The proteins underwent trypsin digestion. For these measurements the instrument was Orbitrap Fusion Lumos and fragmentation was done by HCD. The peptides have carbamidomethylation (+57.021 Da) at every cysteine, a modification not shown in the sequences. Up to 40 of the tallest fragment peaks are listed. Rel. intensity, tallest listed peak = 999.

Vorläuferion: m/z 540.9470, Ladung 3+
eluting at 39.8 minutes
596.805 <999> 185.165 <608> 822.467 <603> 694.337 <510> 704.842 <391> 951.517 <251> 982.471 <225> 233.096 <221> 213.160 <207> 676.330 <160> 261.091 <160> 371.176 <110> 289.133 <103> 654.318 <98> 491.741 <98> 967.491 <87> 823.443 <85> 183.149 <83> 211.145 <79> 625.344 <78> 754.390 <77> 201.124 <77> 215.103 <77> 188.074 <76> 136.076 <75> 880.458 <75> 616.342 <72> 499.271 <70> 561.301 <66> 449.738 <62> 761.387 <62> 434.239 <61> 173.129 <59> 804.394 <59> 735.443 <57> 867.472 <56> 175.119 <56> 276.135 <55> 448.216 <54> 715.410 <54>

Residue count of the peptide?
Residue count: 14.

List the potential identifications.
VITDPLCKPFSMGR
ID confidence: very high
Also possible: -

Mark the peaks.
y10^2 596.805
a2 185.165
y6 694.337
y12^2 704.842
y8 982.471
b2 213.160
y6-H2O 676.330
int(PLC) 371.176
int(CK) 289.133
y11^2 654.318
y8^2 491.741
int(PL-CO) 183.149
int(PL) 211.145
int(PLCK) 499.271
y13^2 761.387
y1 175.119

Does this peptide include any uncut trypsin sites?
None.

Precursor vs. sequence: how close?
Calc. m/z 540.9461, error +1.7 ppm.

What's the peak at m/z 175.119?
m/z 175.119 is labelled y1, which refers to the last residue (R), charge 1+.